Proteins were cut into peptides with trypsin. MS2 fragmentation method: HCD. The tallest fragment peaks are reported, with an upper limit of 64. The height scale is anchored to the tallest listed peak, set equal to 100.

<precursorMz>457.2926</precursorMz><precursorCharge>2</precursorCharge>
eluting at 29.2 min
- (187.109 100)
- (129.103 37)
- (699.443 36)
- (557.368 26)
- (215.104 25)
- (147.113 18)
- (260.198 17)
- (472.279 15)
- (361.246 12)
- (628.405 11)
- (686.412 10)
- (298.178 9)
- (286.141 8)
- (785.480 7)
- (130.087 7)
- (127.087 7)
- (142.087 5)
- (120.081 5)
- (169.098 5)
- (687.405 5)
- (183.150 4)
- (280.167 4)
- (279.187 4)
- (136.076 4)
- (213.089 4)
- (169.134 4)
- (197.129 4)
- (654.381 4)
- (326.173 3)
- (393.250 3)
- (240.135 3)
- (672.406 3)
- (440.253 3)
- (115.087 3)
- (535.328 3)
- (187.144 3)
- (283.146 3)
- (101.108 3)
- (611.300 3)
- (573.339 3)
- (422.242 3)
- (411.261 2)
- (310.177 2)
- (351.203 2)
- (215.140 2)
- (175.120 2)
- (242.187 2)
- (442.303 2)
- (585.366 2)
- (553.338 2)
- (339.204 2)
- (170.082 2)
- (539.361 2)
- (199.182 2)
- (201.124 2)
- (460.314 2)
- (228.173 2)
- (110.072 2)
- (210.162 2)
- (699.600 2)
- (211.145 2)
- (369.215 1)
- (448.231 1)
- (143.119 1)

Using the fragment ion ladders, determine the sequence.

Since the precursor at m/z 457.2926 has charge 2+, its neutral mass is 912.571 Da.

Reading from the C-terminal end, the y series starts at water plus a proton (19.018):
y1 147.113: +128.095 = K
y2 260.198: +113.085 = L/I
y4 472.279: +212.081 = a gap consistent with D + P
y5 585.366: +113.087 = L/I
y6 686.412: +101.046 = T
y7 785.480: +99.068 = V
Subtract the last y ion from the whole peptide (MH+): 128.10 = K

b series read N-terminus first; origin at a proton (1.007):
b2 228.173: +227.166 = a gap consistent with K + V
b4 442.303: +214.130 = a gap consistent with L/I + T
b5 539.361: +97.058 = P
b6 654.381: +115.020 = D
The gap from the last b ion to the whole peptide (MH+, less water) is 241.19, which corresponds to a gap consistent with K + L/I

Match: KVTLPDLK, calculated mass 912.564 Da. The ladders do not distinguish L from I.

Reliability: 99%
Matched peaks: 101.108: a1+ | 129.103: y1-H2O+ | 130.087: y1-NH3+ | 147.113: y1+ | 210.162: b2-H2O+ | 211.145: b2-NH3+ | 228.173: b2+ | 242.187: y2-H2O+ | 260.198: y2+ | 442.303: b4+ | 472.279: y4+ | 539.361: b5+ | 585.366: y5+ | 654.381: b6+ | 686.412: y6+ | 785.480: y7+